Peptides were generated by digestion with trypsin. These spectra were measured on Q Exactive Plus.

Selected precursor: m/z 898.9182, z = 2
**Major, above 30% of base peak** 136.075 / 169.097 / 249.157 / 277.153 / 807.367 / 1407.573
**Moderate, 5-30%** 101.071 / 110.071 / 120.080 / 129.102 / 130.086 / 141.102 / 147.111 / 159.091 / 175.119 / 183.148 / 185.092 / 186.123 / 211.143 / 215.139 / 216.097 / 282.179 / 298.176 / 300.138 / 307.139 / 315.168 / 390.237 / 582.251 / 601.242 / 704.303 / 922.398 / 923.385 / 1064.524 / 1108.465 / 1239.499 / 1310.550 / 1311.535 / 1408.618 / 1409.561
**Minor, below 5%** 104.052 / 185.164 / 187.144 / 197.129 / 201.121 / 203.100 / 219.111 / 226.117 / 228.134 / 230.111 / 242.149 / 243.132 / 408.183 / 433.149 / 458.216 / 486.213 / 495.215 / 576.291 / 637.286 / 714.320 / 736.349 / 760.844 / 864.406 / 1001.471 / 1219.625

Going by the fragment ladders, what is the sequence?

The precursor, m/z 898.9182 with charge state 2+, has neutral mass 1795.822 Da.

y-ion ladder, read starting at the C-terminus, from H2O plus a proton (19.018):
y1 147.111: +128.093 = K
y2 307.139: +160.028 = C(+57.02)
y3 408.183: +101.044 = T
y4 495.215: +87.032 = S
y5 582.251: +87.036 = S
y7 807.367: +225.116 = a gap, perhaps P + Q
y8 922.398: +115.031 = D
y9 1108.465: +186.067 = W
y10 1239.499: +131.034 = M
y11 1310.550: +71.051 = A
Beyond the last y ion, up to the whole peptide (MH+): 486.28 = a stretch that the mass alone does not identify

b series, N-terminal residue first, counted from a proton (1.007):
b2 277.153: +276.146 = a gap, perhaps L/I + Y
b3 390.237: +113.084 = L/I

The complement of y 1310.550 lies 97.05 from b 390.237: P

Combined: [gap 276.146]LPAMWD[gap 225.116]SSTC(+57.02)K. These steps give only the mass of each gap. Any L could be I.

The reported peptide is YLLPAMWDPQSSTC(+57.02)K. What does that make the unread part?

The gap of 276.146 is YL, calculated 276.147.
The gap of 225.116 is PQ, calculated 225.111.
Whole peptide: calculated 1795.827 Da, measured 1795.822.

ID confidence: confident
Marked peaks: 147.111 = y1, 307.139 = y2, 408.183 = y3, 495.215 = y4, 582.251 = y5, 807.367 = y7, 922.398 = y8, 1108.465 = y9, 1239.499 = y10, 1310.550 = y11, 1407.573 = y12, 704.303 = y12++, 760.844 = y13++, 277.153 = b2, 390.237 = b3, 129.102 = y1-H2O, 130.086 = y1-NH3, 249.157 = a2, 141.102 = internal PA-CO, 169.097 = internal PA, 183.148 = internal LP-CO, 211.143 = internal LP, 216.097 = internal QS, 226.117 = internal PQ, 282.179 = internal LPA, 300.138 = internal PAM, 433.149 = internal MWD, 486.213 = internal PAMW, 601.242 = internal PAMWD, 101.071 = immonium Q, 104.052 = immonium M, 136.075 = immonium Y, 159.091 = immonium W